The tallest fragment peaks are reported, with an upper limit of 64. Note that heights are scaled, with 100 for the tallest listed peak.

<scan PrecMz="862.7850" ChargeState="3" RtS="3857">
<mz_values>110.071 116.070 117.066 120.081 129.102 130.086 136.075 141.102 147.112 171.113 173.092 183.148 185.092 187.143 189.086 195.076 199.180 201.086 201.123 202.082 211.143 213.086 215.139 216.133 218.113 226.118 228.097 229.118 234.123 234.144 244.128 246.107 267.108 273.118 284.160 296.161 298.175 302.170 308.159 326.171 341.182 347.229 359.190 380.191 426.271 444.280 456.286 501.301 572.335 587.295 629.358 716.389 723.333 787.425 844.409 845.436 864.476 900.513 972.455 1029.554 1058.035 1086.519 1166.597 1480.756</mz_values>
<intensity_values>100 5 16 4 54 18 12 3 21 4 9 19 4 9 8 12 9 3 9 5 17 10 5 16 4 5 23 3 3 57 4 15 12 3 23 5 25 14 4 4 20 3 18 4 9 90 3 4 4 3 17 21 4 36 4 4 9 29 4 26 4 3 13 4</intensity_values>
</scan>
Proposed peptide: (cam)-STLIDKYDLSNLHEIASGGAPLSK, 75%
Assigned peaks: y1+ +K 147.112; y2+ +S 234.144; y3+ +L 347.229; y4+ +P 444.280; y6+ +GA 572.335; y7+ +G 629.358; y8+ +S 716.389; y9+ +A 787.425; y10+ +I 900.513; y11+ +E 1029.554; y12+ +H 1166.597; y15+ +SNL 1480.756; y20++ 1058.035; b2+ +(cam)-ST 246.107; b3+ +L 359.190; b5+ +ID 587.295; y1-H2O+ 129.102; y1-NH3+ 130.086; y2-H2O+ 216.133; y4-H2O+ 426.271; b2-H2O+ 228.097; b3-H2O+ 341.182; a1+ 117.066; a2+ 218.113; internal-PL-CO 183.148; internal-TL-CO 187.143; internal-LS 201.123; internal-SN 202.082; internal-PL 211.143; internal-TL 215.139; internal-GAP 226.118; internal-ID 229.118; internal-DK 244.128; internal-HE 267.108; internal-ASGG 273.118; internal-PLS 298.175; internal-LHE 380.191; imm(H) 110.071; imm(Y) 136.075

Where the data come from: enzyme=trypsin. Instrument: Q Exactive (fragmentation by HCD).